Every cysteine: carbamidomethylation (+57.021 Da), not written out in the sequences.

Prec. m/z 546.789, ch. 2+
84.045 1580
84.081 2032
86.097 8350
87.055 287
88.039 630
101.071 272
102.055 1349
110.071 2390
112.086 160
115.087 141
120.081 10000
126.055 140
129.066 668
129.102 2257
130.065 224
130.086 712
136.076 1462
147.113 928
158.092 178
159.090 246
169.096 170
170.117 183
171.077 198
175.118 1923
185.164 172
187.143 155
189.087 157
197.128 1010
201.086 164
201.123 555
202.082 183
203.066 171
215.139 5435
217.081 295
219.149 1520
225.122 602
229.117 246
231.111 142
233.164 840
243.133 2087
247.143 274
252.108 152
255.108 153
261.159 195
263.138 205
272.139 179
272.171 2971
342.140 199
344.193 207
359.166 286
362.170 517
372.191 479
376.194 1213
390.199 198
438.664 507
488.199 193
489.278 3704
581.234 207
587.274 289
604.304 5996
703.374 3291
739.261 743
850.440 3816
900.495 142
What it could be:
1) ELFVDLSNR (0.99)
Mods: none | Chemical formula: C48H77N13O16 | Calculated monoisotopic mass: 1091.5611 Da | Share of listed intensity explained: 69% | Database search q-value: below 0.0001 | Protein match: SEL1 (MEDL_1720, A0A8S3PQL9) | Taxon: Mytilus edulis | Residues whose order the peaks leave open: E1-L2, V4-D5, S7-N8
Peak labels: 84.045 (imm. E-H2O), 86.097 (imm. L/I), 87.055 (imm. N), 88.039 (imm. D), 102.055 (a1), 112.086 (imm. R-NH3), 120.081 (imm. F), 158.092 (y1-NH3), 175.118 (y1), 201.123 (internal-LS), 202.082 (internal-SN), 215.139 (a2), 219.149 (internal-FV-CO), 225.122 (b2-H2O), 229.117 (internal-DL), 233.164 (internal-LF-CO), 243.133 (b2), 247.143 (internal-FV), 261.159 (internal-LF), 272.139 (y2-NH3), 359.166 (y3-NH3), 362.170 (internal-FVD), 372.191 (b3-H2O), 376.194 (y3), 390.199 (b3), 587.274 (y5-NH3), 604.304 (b5), 703.374 (y6), 850.440 (y7)

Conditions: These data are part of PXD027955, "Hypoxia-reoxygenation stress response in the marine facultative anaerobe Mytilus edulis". The sample material stems from Mytilus edulis. Proteins were proteolysed with trypsin. The mass spectrometer used for acquisition was Q Exactive.